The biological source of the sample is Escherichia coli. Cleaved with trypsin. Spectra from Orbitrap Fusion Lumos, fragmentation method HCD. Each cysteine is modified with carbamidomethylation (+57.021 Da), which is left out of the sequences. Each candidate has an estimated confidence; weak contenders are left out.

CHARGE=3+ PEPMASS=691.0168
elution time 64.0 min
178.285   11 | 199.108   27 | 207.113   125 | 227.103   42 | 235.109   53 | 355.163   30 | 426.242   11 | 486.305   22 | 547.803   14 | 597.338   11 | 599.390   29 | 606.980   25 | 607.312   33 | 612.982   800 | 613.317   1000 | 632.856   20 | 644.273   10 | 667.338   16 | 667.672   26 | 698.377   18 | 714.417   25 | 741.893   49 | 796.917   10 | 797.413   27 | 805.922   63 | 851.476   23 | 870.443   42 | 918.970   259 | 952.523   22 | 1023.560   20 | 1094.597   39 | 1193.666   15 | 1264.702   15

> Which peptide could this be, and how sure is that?
AYPEQSMAVAATHDLPTLR
How sure: 0.99
Not ruled out: none close

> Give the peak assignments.
y4: 486.31
y5: 599.39
y6: 714.42
y7: 851.48
y7²⁺: 426.24
y8: 952.52
y9: 1023.56
y10: 1094.60
y10²⁺: 547.80
y11: 1193.67
y11²⁺: 597.34
y12: 1264.70
y12²⁺: 632.86
y13²⁺: 698.38
y14²⁺: 741.89
y15²⁺: 805.92
y16²⁺: 870.44
y17²⁺: 918.97
y17³⁺: 612.98
y18³⁺: 667.34
b2: 235.11
y15-H2O²⁺: 796.92
y15-NH3²⁺: 797.41
a2: 207.11
PEQ internal: 355.16
PEQSMA internal: 644.27
y17³⁺ isotope: 613.32
y18³⁺ isotope: 667.67